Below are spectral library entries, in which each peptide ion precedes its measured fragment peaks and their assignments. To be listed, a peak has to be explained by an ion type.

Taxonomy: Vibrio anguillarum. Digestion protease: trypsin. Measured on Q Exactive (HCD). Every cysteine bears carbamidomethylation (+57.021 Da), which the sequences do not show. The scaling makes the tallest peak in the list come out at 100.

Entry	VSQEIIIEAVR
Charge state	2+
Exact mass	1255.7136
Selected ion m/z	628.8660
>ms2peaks
101.071 = 97 <imm Q>,
158.092 = 11 <y1-NH3>,
159.113 = 22 <a2>,
169.097 = 9 <b2-H2O>,
175.119 = 59 <y1>,
187.108 = 19 <b2>,
257.161 = 8 <y2-NH3>,
274.187 = 9 <y2>,
297.156 = 24 <b3-H2O>,
315.166 = 32 <b3>,
345.141 = 36 <internal-SQE>,
345.224 = 38 <y3>,
371.193 = 11 <internal-QEI>,
444.209 = 25 <b4>,
458.225 = 13 <internal-SQEI>,
474.267 = 36 <y4>,
526.809 = 35 <y9-H2O++>,
587.351 = 71 <y5>,
700.435 = 100 <y6>,
813.519 = 49 <y7>,
942.562 = 41 <y8>
END
ID confidence: 0.99

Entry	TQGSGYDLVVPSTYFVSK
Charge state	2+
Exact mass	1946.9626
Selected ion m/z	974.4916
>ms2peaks
136.076 = 43 <imm Y>,
147.113 = 13 <y1>,
186.088 = 10 <internal-QG>,
197.129 = 6 <internal-VP>,
201.124 = 8 <internal-DL-CO>,
212.103 = 12 <b2-H2O>,
213.087 = 6 <b2-NH3>,
216.134 = 9 <y2-H2O>,
229.118 = 8 <internal-DL>,
230.114 = 70 <b2>,
234.145 = 35 <y2>,
265.119 = 6 <internal-TY>,
268.129 = 26 <internal-PST-H2O>,
269.123 = 8 <b3-H2O>,
286.139 = 13 <internal-PST>,
287.135 = 20 <b3>,
311.140 = 7 <internal-YF>,
328.186 = 8 <internal-DLV>,
333.214 = 16 <y3>,
336.119 = 12 <internal-GYD>,
374.169 = 6 <b4>,
412.187 = 8 <internal-TYF>,
413.180 = 7 <b5-H2O>,
423.151 = 9 <internal-SGYD>,
431.193 = 9 <b5>,
449.204 = 22 <internal-GYDL>,
480.282 = 26 <y4>,
576.241 = 7 <b6-H2O>,
596.272 = 24 <internal-PSTYF>,
643.346 = 13 <y5>,
691.272 = 7 <b7-H2O>,
695.340 = 21 <internal-PSTYFV>,
709.280 = 7 <b7>,
744.393 = 7 <y6>,
903.423 = 6 <b9-H2O>,
928.478 = 100 <y8>,
1027.547 = 42 <y9>,
1126.613 = 13 <y10>,
1354.729 = 9 <y12>
END
ID confidence: 0.99

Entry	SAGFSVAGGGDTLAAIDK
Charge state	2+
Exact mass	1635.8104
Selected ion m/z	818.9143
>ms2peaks
120.081 = 100 <imm F>,
129.102 = 22 <y1-H2O>,
130.086 = 12 <y1-NH3>,
131.082 = 27 <a2>,
147.113 = 24 <y1>,
159.076 = 48 <b2>,
159.113 = 15 <internal-SV-CO>,
177.102 = 43 <internal-GF-CO>,
185.129 = 12 <internal-LA>,
187.108 = 17 <internal-SV>,
205.097 = 16 <internal-GF>,
216.098 = 94 <b3>,
235.108 = 13 <internal-FS>,
262.140 = 69 <y2>,
274.119 = 30 <internal-GFS-H2O>,
287.098 = 9 <internal-GGGD>,
292.129 = 29 <internal-GFS>,
335.171 = 54 <a4>,
345.156 = 21 <b4-H2O>,
363.166 = 24 <b4>,
375.224 = 26 <y3>,
432.188 = 20 <b5-H2O>,
446.261 = 61 <y4>,
450.198 = 14 <b5>,
517.299 = 51 <y5>,
531.257 = 16 <b6-H2O>,
630.382 = 11 <y6>,
731.429 = 22 <y7>,
960.501 = 23 <y10>,
1017.521 = 70 <y11>,
1088.559 = 87 <y12>,
1187.630 = 16 <y13>,
1274.661 = 20 <y14>
END
ID confidence: 0.99